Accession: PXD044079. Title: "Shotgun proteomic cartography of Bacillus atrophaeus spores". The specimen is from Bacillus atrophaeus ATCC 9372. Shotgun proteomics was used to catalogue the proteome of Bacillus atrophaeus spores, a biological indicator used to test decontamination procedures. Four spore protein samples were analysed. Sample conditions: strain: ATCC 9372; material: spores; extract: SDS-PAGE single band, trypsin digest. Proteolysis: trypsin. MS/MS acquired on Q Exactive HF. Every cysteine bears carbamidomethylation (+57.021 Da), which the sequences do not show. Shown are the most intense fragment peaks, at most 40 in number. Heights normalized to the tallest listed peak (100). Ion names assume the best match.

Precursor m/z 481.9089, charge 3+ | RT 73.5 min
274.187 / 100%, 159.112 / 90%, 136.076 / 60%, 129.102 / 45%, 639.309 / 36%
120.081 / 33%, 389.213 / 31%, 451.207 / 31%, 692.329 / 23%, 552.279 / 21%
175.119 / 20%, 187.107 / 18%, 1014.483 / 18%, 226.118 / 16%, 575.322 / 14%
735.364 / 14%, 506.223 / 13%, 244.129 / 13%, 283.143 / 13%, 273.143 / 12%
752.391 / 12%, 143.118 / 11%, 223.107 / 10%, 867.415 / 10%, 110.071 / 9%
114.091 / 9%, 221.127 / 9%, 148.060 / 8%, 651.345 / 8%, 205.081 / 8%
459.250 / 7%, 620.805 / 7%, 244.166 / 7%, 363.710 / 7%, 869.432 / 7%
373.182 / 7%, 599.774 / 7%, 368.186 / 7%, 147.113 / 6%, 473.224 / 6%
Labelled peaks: 175.119: y1 +R | 274.187: y2 +V | 389.213: y3 +D | 552.279: y4 +Y | 639.309: y5 +S | 752.391: y6 +L | 867.415: y7 +D | 1014.483: y8 +F | 187.107: b2 +SV | 692.329: b6 | 735.364: y6-NH3 | 368.186: y6-NH3++ | 620.805: y10-NH3++ | 159.112: a2 | 244.129: internal DK | 506.223: internal DKFD | 120.081: Imm-F | 136.076: Imm-Y
Candidates, best first:
1. SVDKFDLSYDVR (0.99)
Theoretical neutral mass: 1442.7042 Da; Mass error: +0.5 ppm; Share of listed intensity explained: 67%; Cleavages seen: 9 of 11; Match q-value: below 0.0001; Source protein: RNA polymerase sigma factor (BATR1942_10005, A0ABN3ZBG1); Position in protein: 73-84; Precursor neutral mass: 1442.705 Da; Residues the ladder does not order: S1-V2, D3-K4